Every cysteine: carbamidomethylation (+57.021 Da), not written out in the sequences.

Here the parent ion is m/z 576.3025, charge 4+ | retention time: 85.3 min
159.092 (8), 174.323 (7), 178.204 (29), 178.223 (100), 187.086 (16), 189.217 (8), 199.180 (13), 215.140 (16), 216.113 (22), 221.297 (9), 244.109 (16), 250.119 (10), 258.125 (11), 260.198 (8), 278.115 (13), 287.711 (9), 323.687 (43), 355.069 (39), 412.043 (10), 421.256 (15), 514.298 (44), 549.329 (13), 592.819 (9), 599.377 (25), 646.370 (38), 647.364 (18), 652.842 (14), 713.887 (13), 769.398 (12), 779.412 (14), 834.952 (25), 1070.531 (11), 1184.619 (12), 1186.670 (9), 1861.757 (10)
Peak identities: [(260.198, "y2 +IK"), (599.377, "y5 +PIE"), (592.819, "y10²⁺"), (713.887, "y11²⁺ +K[GG]"), (834.952, "y13²⁺ +LE"), (244.109, "b2 +GW"), (769.398, "y12-H2O²⁺"), (216.113, "a2"), (159.092, "immonium W")]
Best match: GWNYILEK[GG]YDGHLPIEIK
P(correct): 90%
Other contenders: -
Modifications: a diglycine remnant of ubiquitin on K8; Calculated monoisotopic mass: 2301.1794 Da; Error: +0.7 ppm; Intensity explained: 21%; Bond coverage: 6 of 17; Protein match: Nicotinamide phosphoribosyltransferase (NAMPT, P43490); Taxon: Homo sapiens; Stretches of unproven order: G1-W2, N3-I5, L6-E7, Y9-L13, P14-E16, I17-K18

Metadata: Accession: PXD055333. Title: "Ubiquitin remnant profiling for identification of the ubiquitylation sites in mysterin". Organism(s): Homo sapiens. The study maps ubiquitylation sites in the ubiquitin ligase mysterin by ubiquitin remnant (K-ε-GG) profiling. HEK293T cells transiently expressed FLAG-tagged wild-type mysterin or its RING finger, RZ finger, ATPase, or combined mutants, or an empty mock control, each in duplicate. Recorded for this sample: strain: HEK293T; material: cells; genotype: mysterin RZ finger mutant (H4509A) overexpression; extract: K-ε-GG ubiquitin remnant peptide enrichment. Digestion protease: trypsin. Data were collected with HCD fragmentation on Orbitrap Fusion Lumos.